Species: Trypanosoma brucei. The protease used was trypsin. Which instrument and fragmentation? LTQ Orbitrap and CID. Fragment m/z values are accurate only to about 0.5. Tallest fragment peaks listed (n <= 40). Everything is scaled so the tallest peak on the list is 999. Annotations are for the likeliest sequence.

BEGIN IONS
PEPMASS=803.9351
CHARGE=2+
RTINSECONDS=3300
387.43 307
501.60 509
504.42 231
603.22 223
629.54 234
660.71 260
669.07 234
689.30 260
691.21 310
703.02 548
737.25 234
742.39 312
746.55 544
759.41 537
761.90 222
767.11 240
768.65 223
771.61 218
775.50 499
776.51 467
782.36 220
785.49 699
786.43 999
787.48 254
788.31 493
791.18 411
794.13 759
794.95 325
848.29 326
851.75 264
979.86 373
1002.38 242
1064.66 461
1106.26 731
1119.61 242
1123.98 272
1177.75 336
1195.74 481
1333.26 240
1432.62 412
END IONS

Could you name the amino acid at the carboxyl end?
Arginine, written R.

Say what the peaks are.
387.43: y3, 501.60: y4, 848.29: y7, 1064.66: y9, 1195.74: y10, 768.65: y13^2+, 759.41: b7, 1432.62: b13

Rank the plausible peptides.
* ALQVMDTSFLNIVR | 0.99

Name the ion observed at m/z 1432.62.
The signal at m/z 1432.62 is annotated b13: the first 13 residues (ALQVMDTSFLNIV), charge 1+.

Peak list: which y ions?
y3, y4, y7, y9, y10 and y13.

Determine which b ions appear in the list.
b7 and b13.

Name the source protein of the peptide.
Expression site-associated gene 11 (ESAG11) protein, putative (TB927.1.4900, Q4GY90), residues 119 to 132; number of other genes with the same peptide: 1.